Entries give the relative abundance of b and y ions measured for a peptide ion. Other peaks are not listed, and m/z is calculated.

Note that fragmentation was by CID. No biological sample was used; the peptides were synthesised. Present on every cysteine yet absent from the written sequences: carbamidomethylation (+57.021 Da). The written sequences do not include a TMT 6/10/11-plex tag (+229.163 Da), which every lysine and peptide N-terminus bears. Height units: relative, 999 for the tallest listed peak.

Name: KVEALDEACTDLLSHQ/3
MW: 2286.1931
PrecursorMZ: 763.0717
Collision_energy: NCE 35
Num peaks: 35
284.135 50 y2
294.218 10 b1++
371.167 60 y3
408.273 80 b3++
443.792 40 b4++
484.251 30 y4
500.334 60 b5++
557.847 280 b6++
587.428 30 b1
597.336 70 y5
622.369 190 b7++
644.777 10 y11++
657.887 190 b8++
686.497 20 b2
701.319 20 y12++
712.362 30 y6
736.838 20 y13++
737.902 160 b9++
788.426 80 b10++
813.410 30 y7
815.539 30 b3
845.940 999 b11++
886.576 30 b4
902.482 529 b12++
959.024 340 b13++
973.441 40 y8
999.660 30 b5
1002.540 230 b14++
1044.478 40 y9
1071.069 40 b15++
1114.687 30 b6
1173.521 40 y10
1243.730 10 b7
1288.547 20 y11
1314.767 20 b8

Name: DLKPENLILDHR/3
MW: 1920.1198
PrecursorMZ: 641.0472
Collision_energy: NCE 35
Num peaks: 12
312.178 190 y2
345.197 10 b1
408.273 20 b3++
521.321 30 b5++
578.342 20 b6++
634.884 20 b7++
691.426 70 b8++
747.968 30 b9++
788.972 10 y11++
805.482 999 b10++
815.539 20 b3
874.011 20 b11++

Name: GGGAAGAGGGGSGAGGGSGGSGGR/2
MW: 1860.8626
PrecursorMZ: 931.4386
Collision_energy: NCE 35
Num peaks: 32
344.213 64 b2
401.235 191 b3
472.272 340 b4
543.309 213 b5
600.330 319 b6
671.367 468 b7
691.312 64 y9
728.389 191 b8
748.333 170 y10
759.836 21 y22++
785.410 128 b9
819.370 42 y11
842.432 255 b10
876.392 170 y12
899.453 510 b11
986.485 234 b12
1020.445 64 y14
1043.507 170 b13
1077.467 85 y15
1114.544 170 b14
1134.488 255 y16
1171.565 128 b15
1191.510 999 y17
1228.587 149 b16
1262.547 340 y18
1285.608 42 b17
1319.568 617 y19
1372.640 170 b18
1390.605 213 y20
1486.683 64 b20
1518.664 170 y22
1575.685 128 y23